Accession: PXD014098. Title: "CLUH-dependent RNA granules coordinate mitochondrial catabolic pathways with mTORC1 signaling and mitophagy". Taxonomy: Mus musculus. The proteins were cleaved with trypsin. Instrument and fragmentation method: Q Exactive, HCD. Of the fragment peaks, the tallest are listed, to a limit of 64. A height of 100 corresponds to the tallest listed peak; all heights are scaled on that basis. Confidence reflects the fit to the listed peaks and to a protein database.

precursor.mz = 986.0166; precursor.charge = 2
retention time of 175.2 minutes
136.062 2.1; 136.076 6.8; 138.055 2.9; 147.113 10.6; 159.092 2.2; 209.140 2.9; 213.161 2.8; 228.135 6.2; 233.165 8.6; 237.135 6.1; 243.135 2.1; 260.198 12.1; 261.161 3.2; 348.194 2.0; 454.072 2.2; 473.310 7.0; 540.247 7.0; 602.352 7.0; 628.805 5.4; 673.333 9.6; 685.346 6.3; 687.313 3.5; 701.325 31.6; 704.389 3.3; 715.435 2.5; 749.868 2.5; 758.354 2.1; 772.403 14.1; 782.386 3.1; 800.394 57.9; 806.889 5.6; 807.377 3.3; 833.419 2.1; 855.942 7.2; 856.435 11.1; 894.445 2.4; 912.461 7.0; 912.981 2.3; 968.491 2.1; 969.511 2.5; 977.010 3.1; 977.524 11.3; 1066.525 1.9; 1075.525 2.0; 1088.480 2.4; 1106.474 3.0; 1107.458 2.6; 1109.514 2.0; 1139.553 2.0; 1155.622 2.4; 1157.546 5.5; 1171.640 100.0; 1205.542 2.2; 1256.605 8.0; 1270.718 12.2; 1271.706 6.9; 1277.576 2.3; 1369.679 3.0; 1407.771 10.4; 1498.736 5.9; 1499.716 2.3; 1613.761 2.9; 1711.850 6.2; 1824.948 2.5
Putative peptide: FISSEHVPMEVIENVIK (almost certain)
Monoisotopic mass: 1970.0183 Da
Error: +0.2 ppm
Share of listed intensity explained: 79%
Backbone bonds with an ion: 12 of 16
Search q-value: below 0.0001
Species: Mus musculus
Residues the ladder does not order: F1-I2, S4-E5, P8-E10
Peak assignments: 147.113: y1, 209.140: internal-HV-CO, 213.161: internal-VI, 233.165: a2, 237.135: internal-HV, 243.135: internal-IE, 260.198: y2, 261.161: b2, 348.194: b3, 473.310: y4, 602.352: y5, 628.805: b11++, 673.333: a6, 685.346: b12++, 701.325: b6, 704.389: y12++, 715.435: y6, 749.868: b13++, 772.403: a7, 782.386: b7-H2O, 800.394: b7, 806.889: b14++, 855.942: y15++, 856.435: b15++, 977.010: parent-H2O++, 1157.546: b10, 1171.640: y10, 1256.605: b11, 1270.718: y11, 1369.679: b12, 1407.771: y12, 1498.736: b13, 1711.850: b15, 1824.948: b16